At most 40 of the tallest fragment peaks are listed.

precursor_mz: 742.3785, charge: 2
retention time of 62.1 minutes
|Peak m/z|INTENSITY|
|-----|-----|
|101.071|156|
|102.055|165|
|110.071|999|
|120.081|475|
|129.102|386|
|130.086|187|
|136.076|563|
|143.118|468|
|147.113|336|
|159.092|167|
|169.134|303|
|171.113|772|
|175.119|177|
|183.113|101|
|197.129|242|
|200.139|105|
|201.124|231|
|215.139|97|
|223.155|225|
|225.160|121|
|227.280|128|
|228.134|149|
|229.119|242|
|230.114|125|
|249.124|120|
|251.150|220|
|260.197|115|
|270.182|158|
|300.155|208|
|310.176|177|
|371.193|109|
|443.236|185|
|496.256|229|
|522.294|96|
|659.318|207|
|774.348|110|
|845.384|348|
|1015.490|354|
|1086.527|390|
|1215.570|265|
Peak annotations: {"imm(F)": 120.081, "y1-H2O": 129.102, "y1": 147.113, "y1-NH3": 130.086, "b2": 228.134, "y2": 260.197, "a2": 200.139, "y4": 522.294}
Likeliest peptide: INGDTFNSIFDIK (90%)
Modified residues: none
Precursor mass error: +4.7 ppm
Matched intensity: 18%
Cleavages seen: 4 of 12
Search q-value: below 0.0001
Precursor neutral mass: 1482.742 Da

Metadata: The enzyme used for digestion was trypsin. Which fragmentation method? HCD.